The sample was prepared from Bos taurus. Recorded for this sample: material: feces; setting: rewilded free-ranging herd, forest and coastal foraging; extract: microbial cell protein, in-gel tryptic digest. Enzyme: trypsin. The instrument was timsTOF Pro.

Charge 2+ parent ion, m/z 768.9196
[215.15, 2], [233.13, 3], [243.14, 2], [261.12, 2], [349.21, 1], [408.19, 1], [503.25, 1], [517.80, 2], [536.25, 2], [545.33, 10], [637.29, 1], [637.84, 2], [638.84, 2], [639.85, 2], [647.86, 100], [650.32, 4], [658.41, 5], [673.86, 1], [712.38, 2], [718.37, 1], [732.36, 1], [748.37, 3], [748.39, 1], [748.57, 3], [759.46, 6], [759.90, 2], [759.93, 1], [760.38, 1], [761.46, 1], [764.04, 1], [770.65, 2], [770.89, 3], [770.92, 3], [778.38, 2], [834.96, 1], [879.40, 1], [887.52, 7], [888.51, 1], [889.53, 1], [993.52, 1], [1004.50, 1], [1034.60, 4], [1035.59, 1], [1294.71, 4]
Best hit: LQ(deam)PYFQTLPVTTK 99%
Mods: deamidation on Q2; Chemical formula: C73H113N15O21; Matched intensity: 81%; From protein: Bactericidal permeability-increasing protein (BPI, P17453); Residues the ladder does not order: P3-Y4, P9-V10, T11-K13
Ions assigned: 349.21 -> y3, 545.33 -> y5, 658.41 -> y6, 759.46 -> y7, 887.52 -> y8, 1034.60 -> y9, 517.80 -> y9²⁺, 1294.71 -> y11, 647.86 -> y11²⁺, 712.38 -> y12²⁺, 243.14 -> b2, 503.25 -> b4, 650.32 -> b5, 778.38 -> b6, 638.84 -> y11-H2O²⁺, 760.38 -> b6-H2O, 759.90 -> prec-H2O²⁺, 261.12 -> int. PY, 408.19 -> int. PYF, 536.25 -> int. PYFQ, 637.29 -> int. PYFQT